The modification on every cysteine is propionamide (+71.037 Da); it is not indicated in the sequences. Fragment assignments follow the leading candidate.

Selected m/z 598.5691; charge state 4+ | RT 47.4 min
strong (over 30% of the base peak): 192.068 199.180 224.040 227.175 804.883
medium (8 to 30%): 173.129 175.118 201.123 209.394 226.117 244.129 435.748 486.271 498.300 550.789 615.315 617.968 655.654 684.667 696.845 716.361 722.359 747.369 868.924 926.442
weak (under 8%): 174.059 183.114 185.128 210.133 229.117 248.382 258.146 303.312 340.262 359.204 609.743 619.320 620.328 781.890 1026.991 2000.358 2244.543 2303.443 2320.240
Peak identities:
m/z 175.118: y1
m/z 359.204: y3
m/z 435.748: y8^2
m/z 486.271: y9^2
m/z 550.789: y10^2
m/z 615.315: y11^2
m/z 696.845: y12^2
m/z 747.369: y13^2
m/z 804.883: y14^2
m/z 868.924: y15^2
m/z 926.442: y16^2
m/z 617.968: y16^3
m/z 655.654: y17^3
m/z 684.667: y18^3
m/z 722.359: y19^3
m/z 227.175: b2
m/z 340.262: b3
m/z 199.180: a2
m/z 173.129: internal LS-28
m/z 183.114: internal LS-18
m/z 201.123: internal LS
m/z 229.117: internal LD
m/z 244.129: internal DK
Potential peptides:
* LILSLDKDTYEETGLQGRPSR | high, 99%
Molecular formula: C103H171N29O36; Theoretical neutral mass: 2390.2442 Da; Intensity explained: 69%; Backbone bonds with an ion: 14 of 20; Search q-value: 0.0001; Protein: Ribonuclease P protein subunit p40 (Rpp40, Q8R1F9); Organism: Mus musculus; Measured neutral mass: 2390.247 Da; Order taken from the database: G14-R18, P19-S20

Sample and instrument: The analysed material came from Mus musculus. Sample details: strain: NIH-3T3; material: fibroblast cells; treatment: retroviral transduction of ARHGAP36-LAP; time: 24 hours after transduction; medium: DMEM with 10% calf serum; extract: LAP tandem affinity purification (anti-GFP and S-protein beads), on-bead digest. The peptides come from proteins digested with trypsin.